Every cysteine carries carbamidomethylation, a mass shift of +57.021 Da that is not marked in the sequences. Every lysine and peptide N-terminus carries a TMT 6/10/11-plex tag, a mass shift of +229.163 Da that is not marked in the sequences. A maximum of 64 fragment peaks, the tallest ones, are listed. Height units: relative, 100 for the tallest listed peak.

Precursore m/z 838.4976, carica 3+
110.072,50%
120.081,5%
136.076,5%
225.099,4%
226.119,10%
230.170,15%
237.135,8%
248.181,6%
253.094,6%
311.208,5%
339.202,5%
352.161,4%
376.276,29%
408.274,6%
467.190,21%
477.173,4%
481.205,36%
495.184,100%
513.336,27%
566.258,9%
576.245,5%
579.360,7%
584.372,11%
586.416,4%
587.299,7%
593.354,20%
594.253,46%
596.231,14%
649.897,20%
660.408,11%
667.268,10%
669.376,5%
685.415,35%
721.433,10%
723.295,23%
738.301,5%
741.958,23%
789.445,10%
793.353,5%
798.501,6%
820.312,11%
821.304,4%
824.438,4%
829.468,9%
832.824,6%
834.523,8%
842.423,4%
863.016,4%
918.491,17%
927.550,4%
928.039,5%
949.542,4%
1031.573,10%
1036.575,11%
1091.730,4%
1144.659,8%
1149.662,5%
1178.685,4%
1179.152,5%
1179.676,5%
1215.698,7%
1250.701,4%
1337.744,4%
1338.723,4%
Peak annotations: 376.276 (y1 +K); 513.336 (y2 +H); 660.408 (y3 +F); 789.445 (y4 +E); 918.491 (y5 +E); 1031.573 (y6 +I); 1144.659 (y7 +L); 1215.698 (y8 +A); 408.274 (b3++ +KLD); 593.354 (b7++); 649.897 (b8++ +L); 685.415 (b9++ +A); 741.958 (b10++ +L); 798.501 (b11++ +I); 863.016 (b12++ +E); 927.550 (b13++ +E); 832.824 (precursor-NH3+++); 110.072 (immonium H); 120.081 (immonium F); 230.170 (tag ion)
Candidate: KLDAGNQLALIEEFHK
Confidence in the match: near certain, 99%
Mods: only the fixed ones | Formula: C106[13C]12H192N25[15N]3O31 | Calculated mass: 2512.4622 Da | Error: +3.5 ppm | Share of listed intensity explained: 40% | Precursor neutral mass: 2512.471 Da | Order not fixed by the main ion series: K1-D3, A4-Q7

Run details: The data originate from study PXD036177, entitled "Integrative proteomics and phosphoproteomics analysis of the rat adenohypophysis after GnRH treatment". The sample comes from Rattus norvegicus. Protein cleavage by trypsin. The fragmentation method was HCD, and the measurements were made on Q Exactive HF.